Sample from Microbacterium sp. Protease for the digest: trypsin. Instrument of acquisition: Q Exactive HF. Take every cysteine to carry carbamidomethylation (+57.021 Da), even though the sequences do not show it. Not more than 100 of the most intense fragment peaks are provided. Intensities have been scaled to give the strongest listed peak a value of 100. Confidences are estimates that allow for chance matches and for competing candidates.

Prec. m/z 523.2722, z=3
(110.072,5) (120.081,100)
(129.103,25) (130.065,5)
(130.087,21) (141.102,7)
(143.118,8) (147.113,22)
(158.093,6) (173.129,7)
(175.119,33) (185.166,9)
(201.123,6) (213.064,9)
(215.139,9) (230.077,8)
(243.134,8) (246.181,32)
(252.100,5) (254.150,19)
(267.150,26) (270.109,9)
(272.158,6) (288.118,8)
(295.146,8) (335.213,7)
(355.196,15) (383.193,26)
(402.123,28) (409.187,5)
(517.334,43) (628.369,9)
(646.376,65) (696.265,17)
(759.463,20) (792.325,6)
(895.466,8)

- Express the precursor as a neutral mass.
  It comes to 1566.795 Da, via (m/z − 1.00728) × 3.

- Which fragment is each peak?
  147.113	y1 +K
246.181	y2 +V
517.334	y5 +GTI
646.376	y6 +E
759.463	y7 +I
295.146	b2 +FF
409.187	b3 +N
696.265	b6 +DGD
129.103	y1-18
130.087	y1-17
628.369	y6-18
792.325	b7-17
267.150	a2
215.139	int. TI
230.077	int. ND
243.134	int. IE
254.150	int. GTI-18
270.109	int. EGT-18
272.158	int. GTI
288.118	int. EGT
402.123	int. NDGD
120.081	imm(F)

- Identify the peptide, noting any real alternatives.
  * FFNDGDIIEGTIVK (prob. 0.99)

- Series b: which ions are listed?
  b2, b3 and b6.

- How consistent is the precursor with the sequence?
  Error +1.1 ppm vs. calculated m/z 523.2716.

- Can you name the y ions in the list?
  y1, y2, y5, y6 and y7.

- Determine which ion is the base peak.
  The annotation at m/z 120.081 is imm(F), which stands for the immonium ion of phenylalanine.